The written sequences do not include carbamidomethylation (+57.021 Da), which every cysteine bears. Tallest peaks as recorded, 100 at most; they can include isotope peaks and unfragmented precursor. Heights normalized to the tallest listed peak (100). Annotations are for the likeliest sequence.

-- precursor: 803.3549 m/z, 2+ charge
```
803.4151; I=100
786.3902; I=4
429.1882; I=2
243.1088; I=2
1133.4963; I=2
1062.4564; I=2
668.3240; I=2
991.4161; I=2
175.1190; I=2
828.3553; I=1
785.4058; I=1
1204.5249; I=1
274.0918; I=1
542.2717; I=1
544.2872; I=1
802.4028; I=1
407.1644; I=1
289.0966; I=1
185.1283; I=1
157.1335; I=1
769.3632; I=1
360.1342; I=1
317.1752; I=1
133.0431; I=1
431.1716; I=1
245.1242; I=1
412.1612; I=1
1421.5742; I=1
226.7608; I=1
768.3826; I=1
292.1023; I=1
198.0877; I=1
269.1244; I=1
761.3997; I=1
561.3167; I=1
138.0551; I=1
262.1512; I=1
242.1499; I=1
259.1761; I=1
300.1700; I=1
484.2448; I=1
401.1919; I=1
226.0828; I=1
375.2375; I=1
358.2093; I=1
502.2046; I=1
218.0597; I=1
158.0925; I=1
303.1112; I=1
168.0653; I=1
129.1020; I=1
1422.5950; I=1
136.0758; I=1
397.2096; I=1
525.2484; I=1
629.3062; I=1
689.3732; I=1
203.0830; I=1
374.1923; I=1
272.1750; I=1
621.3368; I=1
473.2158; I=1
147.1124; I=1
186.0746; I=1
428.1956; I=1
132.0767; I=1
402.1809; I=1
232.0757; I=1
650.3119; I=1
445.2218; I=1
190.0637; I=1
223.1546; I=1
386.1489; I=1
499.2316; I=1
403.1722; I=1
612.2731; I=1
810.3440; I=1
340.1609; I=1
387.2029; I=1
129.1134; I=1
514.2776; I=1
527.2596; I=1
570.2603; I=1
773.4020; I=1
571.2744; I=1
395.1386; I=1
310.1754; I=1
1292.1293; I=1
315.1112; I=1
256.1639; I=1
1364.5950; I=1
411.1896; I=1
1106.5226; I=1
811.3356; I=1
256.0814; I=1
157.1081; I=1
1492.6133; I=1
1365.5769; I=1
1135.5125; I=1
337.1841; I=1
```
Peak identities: y1 147.1124 | y2 310.1754 | y3 397.2096 | y4 484.2448 | y5 571.2744 | y6 668.3240 | y7 828.3553 | y8 991.4161 | y9 1062.4564 | y10 1133.4963 | y11 1204.5249 | y13 1421.5742 | y14 1492.6133 | b2 185.1283 | b3 242.1499 | b4 402.1809 | b5 473.2158 | y1-H2O 129.1020 | y6-H2O 650.3119 | y7-H2O 810.3440 | y7-NH3 811.3356 | a2 157.1335 | a5 445.2218 | int(AGC) 289.0966 | int(CAA) 303.1112 | int(AGCA) 360.1342 | int(AYC) 395.1386 | imm C(cam) 133.0431 | imm Y 136.0758
Top candidate: LAGCAAAYCPSSSYK (99%)
Modifications: only the fixed ones
Formula: C68H104N18O23S2
Calculated mass: 1604.6963 Da
Share of listed intensity explained: 11%
Bond coverage: 14 of 14
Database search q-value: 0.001
Observed mass: 1604.695 Da
Residues whose order the peaks leave open: none

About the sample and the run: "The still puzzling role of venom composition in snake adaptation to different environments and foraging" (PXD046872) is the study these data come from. Recorded for this sample: material: venom (pooled per species); extract: in-solution tryptic digest (FASP); setting: wild-caught, Amazon rainforest. The enzyme used for digestion was trypsin. Measurements were performed with Orbitrap Exploris 480 as the instrument.